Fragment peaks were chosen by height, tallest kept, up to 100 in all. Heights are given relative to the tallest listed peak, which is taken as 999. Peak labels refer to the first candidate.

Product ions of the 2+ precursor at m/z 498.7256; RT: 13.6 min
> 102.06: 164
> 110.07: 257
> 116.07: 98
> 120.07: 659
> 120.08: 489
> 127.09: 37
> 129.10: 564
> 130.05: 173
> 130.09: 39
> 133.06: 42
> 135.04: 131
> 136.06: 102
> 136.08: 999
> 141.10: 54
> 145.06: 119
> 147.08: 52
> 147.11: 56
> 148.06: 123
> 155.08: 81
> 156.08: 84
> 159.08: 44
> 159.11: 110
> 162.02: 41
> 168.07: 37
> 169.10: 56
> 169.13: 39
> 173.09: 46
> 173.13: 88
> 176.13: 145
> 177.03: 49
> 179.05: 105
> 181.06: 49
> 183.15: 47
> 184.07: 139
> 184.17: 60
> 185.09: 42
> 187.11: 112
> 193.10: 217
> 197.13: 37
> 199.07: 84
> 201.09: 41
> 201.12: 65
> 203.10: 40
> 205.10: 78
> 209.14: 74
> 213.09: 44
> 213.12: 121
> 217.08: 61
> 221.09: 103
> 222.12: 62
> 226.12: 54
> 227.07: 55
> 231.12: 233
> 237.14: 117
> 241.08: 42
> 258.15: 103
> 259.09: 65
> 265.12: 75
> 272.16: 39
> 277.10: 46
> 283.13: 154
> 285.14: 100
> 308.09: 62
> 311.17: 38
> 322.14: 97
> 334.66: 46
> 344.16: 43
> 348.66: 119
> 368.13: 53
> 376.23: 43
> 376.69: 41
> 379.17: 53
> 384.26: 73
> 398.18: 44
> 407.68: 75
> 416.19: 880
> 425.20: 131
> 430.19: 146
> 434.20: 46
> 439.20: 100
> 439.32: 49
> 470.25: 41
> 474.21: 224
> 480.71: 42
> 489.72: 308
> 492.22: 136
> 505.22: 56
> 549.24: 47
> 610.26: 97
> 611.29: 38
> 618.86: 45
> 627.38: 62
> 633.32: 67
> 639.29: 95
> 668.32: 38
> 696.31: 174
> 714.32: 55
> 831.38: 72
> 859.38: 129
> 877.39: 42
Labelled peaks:
* 102.06 = a1+
* 110.07 = imm. H
* 120.07 = y1+
* 120.08 = imm. F
* 136.08 = imm. Y
* 217.08 = a2+
* 227.07 = b2-H2O+
* 265.12 = y2-H2O+
* 283.13 = y2+
* 322.14 = y3-H2O+
* 348.66 = b6-H2O++
* 376.69 = y6++
* 425.20 = y7-H2O++
* 430.19 = b7-H2O++
* 434.20 = y7++
* 439.20 = b7++
* 470.25 = int KHFG
* 489.72 = parent-H2O++
* 492.22 = b4-H2O+
* 505.22 = int HFGY
* 639.29 = b5-H2O+
* 696.31 = b6-H2O+
* 714.32 = b6+
* 859.38 = b7-H2O+
* 877.39 = b7+
Putative peptide: EDKHFGYT
Probability: 95%
Not ruled out: n/a
Elemental formula: C45H61N11O15; Monoisotopic mass: 995.4349 Da; Cleavages seen: 4 of 7; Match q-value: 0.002; Organism: Mus musculus

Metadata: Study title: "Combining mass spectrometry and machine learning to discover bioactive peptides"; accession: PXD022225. Sampled organism(s): Mus musculus. Digestion protocol: none (no protease). Peptide fragmentation: HCD.